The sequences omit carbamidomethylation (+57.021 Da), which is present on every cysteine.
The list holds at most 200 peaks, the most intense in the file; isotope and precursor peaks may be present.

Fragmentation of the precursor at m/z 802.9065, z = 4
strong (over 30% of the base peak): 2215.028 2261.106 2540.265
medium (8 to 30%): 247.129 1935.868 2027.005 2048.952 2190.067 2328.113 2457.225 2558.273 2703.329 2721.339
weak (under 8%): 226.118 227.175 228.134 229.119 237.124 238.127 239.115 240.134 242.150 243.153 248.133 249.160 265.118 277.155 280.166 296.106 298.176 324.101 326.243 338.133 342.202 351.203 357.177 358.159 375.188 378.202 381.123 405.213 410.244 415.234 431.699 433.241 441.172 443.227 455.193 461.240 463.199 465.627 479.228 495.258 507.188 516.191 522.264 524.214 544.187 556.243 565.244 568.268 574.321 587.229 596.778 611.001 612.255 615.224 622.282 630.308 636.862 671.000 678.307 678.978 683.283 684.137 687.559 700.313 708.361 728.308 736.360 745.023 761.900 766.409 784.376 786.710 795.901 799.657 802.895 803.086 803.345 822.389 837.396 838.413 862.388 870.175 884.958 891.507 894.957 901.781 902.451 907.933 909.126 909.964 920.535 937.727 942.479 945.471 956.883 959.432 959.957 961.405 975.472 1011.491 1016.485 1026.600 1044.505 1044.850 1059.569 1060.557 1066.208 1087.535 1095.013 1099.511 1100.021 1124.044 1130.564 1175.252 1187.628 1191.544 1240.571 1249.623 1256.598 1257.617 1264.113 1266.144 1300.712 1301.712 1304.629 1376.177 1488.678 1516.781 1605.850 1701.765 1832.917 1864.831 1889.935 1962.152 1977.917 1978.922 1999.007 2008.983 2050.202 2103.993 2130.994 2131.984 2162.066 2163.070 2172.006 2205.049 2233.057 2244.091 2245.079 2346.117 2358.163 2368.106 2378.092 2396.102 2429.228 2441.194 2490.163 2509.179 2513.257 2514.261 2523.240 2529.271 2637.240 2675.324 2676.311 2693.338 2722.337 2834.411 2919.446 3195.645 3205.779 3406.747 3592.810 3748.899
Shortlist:
- VILPNNDRHQITDTTNGHYAPVTYIQVE	99%
PTMs: none
Calculated mass: 3207.5949 Da
Precursor mass error: +0.6 ppm
Matched intensity: 61%
Cleavages seen: 17 of 27
Taxon: Staphylococcus aureus
Observed mass: 3207.597 Da
Ion assignments: b23-H2O 2540.265; b20 2261.106; b23 2558.273; b22 2457.225; b19 2190.067; y2 247.129; b18 2027.005; b24 2721.339; b24-H2O 2703.329; internal-PVT-H2O 280.166; a24 2693.338; b20-NH3 2244.091; b20-NH3 isotope 2245.079; b13 1516.781; internal-QI 242.150; a22 2429.228; y3-H2O 357.177; b25 2834.411; b10 1187.628; a18 1999.007; b11 1300.712; y3 375.188; b3 326.243; internal-YI-CO 249.160; b24 isotope 2722.337; b21 2358.163; internal-PVT 298.176; internal-QV 228.134; internal-YI 277.155; b16 1832.917; internal-TY-CO 237.124; a19 2162.066; y2 isotope 248.133; internal-TY 265.118; internal-PVTY 461.240; b17(2+) 945.471; b18-H2O 2008.983; internal-PNND 441.172; a19 isotope 2163.070; internal-YIQ 405.213; y2-H2O 229.119; internal-PVTYI 574.321; b7 766.409; internal-IL 227.175; y3-NH3 358.159; internal-QI isotope 243.153; internal-TYI 378.202; b9 1059.569; y18(2+) 1011.491; b11 isotope 1301.712; b17 1889.935; internal-TY-CO isotope 238.127

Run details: The sample analysed here came from Homo sapiens. Recorded for this sample: strain: HEK 293T cells (expression host); material: purified recombinant Sgk3 protein; extract: GluC digest. The digestion used Glu-C. What were the spectra measured on? Q Exactive. Processing: isotope clusters collapsed and converted to charge 1; other peaks left as measured.